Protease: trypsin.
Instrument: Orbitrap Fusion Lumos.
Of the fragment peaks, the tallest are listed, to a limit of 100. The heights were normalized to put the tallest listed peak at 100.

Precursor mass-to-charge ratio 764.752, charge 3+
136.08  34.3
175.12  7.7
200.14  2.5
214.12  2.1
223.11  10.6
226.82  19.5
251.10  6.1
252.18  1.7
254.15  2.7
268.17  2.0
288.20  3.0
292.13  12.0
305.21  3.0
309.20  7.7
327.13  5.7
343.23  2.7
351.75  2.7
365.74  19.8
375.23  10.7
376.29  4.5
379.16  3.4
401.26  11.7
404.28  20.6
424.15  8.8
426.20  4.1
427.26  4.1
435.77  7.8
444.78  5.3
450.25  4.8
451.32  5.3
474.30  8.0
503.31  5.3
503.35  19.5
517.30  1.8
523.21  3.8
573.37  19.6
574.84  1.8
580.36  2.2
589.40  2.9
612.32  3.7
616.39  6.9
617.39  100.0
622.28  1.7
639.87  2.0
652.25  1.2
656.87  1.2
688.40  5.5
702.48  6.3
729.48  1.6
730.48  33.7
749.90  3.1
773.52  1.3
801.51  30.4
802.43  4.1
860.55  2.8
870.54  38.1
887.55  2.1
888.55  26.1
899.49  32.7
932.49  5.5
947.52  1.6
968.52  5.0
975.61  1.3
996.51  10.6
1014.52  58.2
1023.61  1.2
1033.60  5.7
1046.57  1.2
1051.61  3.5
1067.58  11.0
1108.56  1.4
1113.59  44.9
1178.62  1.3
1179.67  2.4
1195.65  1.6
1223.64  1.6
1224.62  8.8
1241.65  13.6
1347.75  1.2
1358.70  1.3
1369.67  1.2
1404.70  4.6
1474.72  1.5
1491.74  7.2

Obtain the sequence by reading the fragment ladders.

The precursor's neutral mass is 2291.234 Da, given m/z 764.752 and charge 3+.

y series, C-terminal end first, starting from the mass of water plus a proton (19.018):
y1 175.12: +156.10 = R
y2 288.20: +113.08 = L/I
y3 375.23: +87.03 = S
y4 474.30: +99.07 = V
y5 573.37: +99.07 = V
y6 688.40: +115.03 = D
y7 802.43: +114.03 = N
y8 899.49: +97.06 = P
y9 1014.52: +115.03 = possibly D
y10 1113.59: +99.07 = V
y11 1241.65: +128.06 = Q
y12 1404.70: +163.05 = Y
y13 1491.74: +87.04 = S
The last y ion falls 800.50 short of MH+, which corresponds to a stretch that the mass alone does not identify

b ladder, read from the N-terminal end, beginning with a proton (1.007):
b1 404.28: +403.27 = V with the terminal +304.21
b2 503.35: +99.07 = V
b3 617.39: +114.04 = N
b4 730.48: +113.09 = L/I
b5 801.51: +71.03 = A
b6 888.55: +87.04 = S
b7 1051.61: +163.06 = Y
b8 1179.67: +128.06 = Q

Reading, N- to C-terminus: [TMTpro]-VVNLASYQV<gap 115.03>PNDVVSLR (unresolved stretches are given as masses). I and L are not distinguished.

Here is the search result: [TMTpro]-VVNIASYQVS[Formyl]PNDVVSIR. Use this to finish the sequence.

- S[Formyl]: calculated 115.027, observed 115.03
The whole peptide comes to 2291.245 Da, against 2291.234 measured.

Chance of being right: 90%
Peak annotations: y1 +R 175.12, y2 +I 288.20, y3 +S 375.23, y4 +V 474.30, y5 +V 573.37, y6 +D 688.40, y7 +N 802.43, y8 +P 899.49, y8 2+ 450.25, y9 +S[Formyl] 1014.52, y10 +V 1113.59, y11 +Q 1241.65, y12 +Y 1404.70, y13 +S 1491.74, b1 +[TMTpro]-V 404.28, b2 +V 503.35, b3 +N 617.39, b4 +I 730.48, b5 +A 801.51, b6 +S 888.55, b7 +Y 1051.61, b8 +Q 1179.67, y9-H2O 996.51, y11-H2O 1223.64, y11-NH3 1224.62, y11-H2O 2+ 612.32, y13-NH3 1474.72, b6-H2O 870.54, b7-H2O 1033.60, a1 376.29, a3 589.40, a4 702.48, a5 773.52, a6 860.55, a7 1023.61, internal-VN 214.12, internal-SY-CO 223.11, internal-SY 251.10, internal-YQ 292.13, internal-S[Formyl]PN 327.13, internal-SYQ 379.16, internal-VS[Formyl]PN 426.20, immonium Y 136.08, whole tag 305.21